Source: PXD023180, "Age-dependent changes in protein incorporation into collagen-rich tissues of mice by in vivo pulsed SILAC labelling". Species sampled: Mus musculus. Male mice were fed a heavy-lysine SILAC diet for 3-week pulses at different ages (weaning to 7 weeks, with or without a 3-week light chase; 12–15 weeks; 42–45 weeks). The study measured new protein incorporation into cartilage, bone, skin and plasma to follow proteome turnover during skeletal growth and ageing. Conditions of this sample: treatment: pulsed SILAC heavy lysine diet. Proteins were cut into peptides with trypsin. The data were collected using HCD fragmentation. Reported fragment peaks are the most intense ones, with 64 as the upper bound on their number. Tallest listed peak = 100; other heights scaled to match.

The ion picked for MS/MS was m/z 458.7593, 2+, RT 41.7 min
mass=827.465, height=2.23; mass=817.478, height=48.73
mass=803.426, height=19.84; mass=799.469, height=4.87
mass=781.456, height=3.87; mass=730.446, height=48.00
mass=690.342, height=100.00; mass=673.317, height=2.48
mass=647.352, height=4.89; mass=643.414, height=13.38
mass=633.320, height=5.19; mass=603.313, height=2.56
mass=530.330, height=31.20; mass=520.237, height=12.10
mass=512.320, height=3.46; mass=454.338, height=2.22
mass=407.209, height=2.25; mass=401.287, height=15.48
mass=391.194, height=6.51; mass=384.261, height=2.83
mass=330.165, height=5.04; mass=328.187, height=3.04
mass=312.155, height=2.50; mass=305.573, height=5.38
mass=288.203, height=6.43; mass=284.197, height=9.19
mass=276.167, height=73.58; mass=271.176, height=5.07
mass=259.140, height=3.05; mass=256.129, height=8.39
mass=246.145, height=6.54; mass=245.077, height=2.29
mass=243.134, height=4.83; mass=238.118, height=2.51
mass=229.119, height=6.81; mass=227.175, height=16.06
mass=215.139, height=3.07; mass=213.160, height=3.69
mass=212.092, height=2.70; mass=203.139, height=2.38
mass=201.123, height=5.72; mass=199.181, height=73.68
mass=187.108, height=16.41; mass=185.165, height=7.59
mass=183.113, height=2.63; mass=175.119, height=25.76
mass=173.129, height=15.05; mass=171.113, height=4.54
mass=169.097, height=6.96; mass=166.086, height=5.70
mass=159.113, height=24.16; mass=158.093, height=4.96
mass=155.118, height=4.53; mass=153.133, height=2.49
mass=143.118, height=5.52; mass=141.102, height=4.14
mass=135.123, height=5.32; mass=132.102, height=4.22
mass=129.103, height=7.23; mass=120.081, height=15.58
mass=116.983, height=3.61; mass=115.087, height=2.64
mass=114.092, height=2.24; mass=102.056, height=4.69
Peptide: LLGLEDTR
Assignment confidence: 0.99
Mods: none | Formula: C39H69N11O14 | Calculated mass: 915.5025 Da | Bonds covered: 7 of 7 | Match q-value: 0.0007 | Source protein: Sarcalumenin (Srl, Q7TQ48) | Location: 112-119
Ions assigned:
102.056,immonium E
143.118,int. LG-CO
158.093,y1-NH3
171.113,int. LG
175.119,y1
199.181,a2
215.139,int. LE-CO
227.175,b2
243.134,int. LE
245.077,int. ED
259.140,y2-NH3
276.167,y2
284.197,b3
391.194,y3
520.237,y4
633.320,y5
673.317,y6-NH3
690.342,y6
803.426,y7